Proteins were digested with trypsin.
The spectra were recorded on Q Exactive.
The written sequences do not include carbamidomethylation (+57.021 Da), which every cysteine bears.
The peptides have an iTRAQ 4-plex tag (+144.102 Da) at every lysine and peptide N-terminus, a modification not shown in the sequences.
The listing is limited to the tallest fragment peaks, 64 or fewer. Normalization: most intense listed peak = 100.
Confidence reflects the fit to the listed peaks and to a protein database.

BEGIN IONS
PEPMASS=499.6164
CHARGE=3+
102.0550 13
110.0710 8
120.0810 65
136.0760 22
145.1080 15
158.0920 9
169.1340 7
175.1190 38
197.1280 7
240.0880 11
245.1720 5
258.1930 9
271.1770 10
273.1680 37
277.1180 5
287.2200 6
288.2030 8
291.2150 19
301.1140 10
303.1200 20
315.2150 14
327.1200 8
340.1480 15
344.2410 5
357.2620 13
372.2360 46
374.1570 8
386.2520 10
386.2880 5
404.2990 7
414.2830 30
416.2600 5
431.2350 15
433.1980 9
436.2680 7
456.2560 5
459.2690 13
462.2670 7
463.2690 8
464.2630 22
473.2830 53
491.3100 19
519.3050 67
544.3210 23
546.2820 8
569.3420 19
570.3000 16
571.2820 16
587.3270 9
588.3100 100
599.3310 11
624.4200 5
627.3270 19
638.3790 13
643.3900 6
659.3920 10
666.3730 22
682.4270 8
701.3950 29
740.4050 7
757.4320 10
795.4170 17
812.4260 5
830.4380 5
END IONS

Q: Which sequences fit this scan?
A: ATFYLNVLQQR, probability 0.99

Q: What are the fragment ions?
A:
y1 175.1190
y3 431.2350
y4 544.3210
y5 643.3900
y6 757.4320
b3 464.2630
b4 627.3270
b5 740.4050
y1-NH3 158.0920
a3 436.2680
a4 599.3310
F immonium 120.0810
Y immonium 136.0760
intact tag 145.1080

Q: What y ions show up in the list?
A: y1, y3, y4, y5 and y6.

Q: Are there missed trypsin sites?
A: No, none.